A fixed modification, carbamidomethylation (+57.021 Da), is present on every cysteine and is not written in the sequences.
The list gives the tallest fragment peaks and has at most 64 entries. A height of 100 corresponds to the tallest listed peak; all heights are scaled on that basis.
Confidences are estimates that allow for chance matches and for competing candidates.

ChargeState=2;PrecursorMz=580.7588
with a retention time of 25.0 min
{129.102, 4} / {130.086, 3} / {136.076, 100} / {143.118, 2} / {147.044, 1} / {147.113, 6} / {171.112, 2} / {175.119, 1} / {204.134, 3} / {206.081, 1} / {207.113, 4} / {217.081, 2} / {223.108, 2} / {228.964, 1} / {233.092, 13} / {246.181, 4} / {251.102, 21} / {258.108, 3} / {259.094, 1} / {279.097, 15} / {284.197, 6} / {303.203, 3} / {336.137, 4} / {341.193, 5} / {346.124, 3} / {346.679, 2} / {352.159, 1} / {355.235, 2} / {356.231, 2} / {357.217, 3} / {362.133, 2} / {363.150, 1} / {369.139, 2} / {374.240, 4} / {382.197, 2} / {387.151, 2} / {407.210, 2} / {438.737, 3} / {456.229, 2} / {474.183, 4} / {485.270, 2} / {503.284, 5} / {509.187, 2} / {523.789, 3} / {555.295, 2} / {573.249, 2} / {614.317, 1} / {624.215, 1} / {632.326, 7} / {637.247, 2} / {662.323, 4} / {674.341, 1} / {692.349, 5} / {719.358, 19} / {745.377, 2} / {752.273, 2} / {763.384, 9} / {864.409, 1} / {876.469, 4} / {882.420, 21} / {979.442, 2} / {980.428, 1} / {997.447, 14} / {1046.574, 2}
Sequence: YDYSEEQVK [99%]
Mods: none; Mass error: -0.2 ppm; Matched intensity: 71%; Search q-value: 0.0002; Measured neutral mass: 1159.503 Da; Order taken from the database: none
Peaks accounted for:
ion	m/z
y1-H2O	129.102
y1-NH3	130.086
Y immonium	136.076
y1	147.113
SE internal	217.081
y2	246.181
a2	251.102
EQ internal	258.108
EE internal	259.094
b2	279.097
SEE internal	346.124
y3-H2O	356.231
y3-NH3	357.217
EEQ-H2O internal	369.139
y3	374.240
EEQ internal	387.151
SEEQ internal	474.183
y4-H2O	485.270
y4	503.284
YSEE internal	509.187
y5-H2O	614.317
y5	632.326
y6	719.358
y7-H2O	864.409
y7	882.420
y8-H2O	979.442
y8-NH3	980.428
y8	997.447

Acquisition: Sample conditions: organism: Metallosphaera javensis; material: whole cells; treatment: none (host monoculture). The digest was prepared with trypsin. Spectra were acquired by HCD fragmentation; the instrument was Orbitrap Exploris 480.